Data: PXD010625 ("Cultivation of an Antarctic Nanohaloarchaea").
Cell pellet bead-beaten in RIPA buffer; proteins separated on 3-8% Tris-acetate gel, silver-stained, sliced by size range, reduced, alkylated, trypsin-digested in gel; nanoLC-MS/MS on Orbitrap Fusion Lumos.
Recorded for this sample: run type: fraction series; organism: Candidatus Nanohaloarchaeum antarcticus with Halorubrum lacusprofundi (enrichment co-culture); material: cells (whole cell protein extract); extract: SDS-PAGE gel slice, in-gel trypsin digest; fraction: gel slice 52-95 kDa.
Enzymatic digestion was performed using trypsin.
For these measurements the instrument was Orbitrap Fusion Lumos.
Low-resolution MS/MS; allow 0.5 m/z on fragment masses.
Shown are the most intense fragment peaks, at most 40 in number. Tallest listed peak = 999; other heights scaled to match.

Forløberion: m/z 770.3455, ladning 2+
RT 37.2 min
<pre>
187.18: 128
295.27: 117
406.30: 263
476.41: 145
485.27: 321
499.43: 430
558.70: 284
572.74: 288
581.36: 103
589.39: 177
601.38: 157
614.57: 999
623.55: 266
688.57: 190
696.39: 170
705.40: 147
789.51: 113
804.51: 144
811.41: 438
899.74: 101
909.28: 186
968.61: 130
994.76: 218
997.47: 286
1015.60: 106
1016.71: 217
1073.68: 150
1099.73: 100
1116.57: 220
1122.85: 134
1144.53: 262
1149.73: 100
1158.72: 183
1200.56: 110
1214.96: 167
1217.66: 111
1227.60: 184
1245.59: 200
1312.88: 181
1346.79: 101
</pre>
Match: RTDAHDDWFTYL - 98%
Formula: C70H94N18O22; Mass error: -1.7 ppm; Backbone bonds with an ion: 6 of 11; Neutral mass: 1538.676 Da
Peaks accounted for: 295.27 (y2); 406.30 (b7^2); 499.43 (b8^2); 581.36 (b5); 614.57 (b10-18^2); 623.55 (b10^2); 696.39 (b6); 811.41 (b7); 997.47 (b8); 1116.57 (a9); 1144.53 (b9); 1227.60 (b10-18); 1245.59 (b10)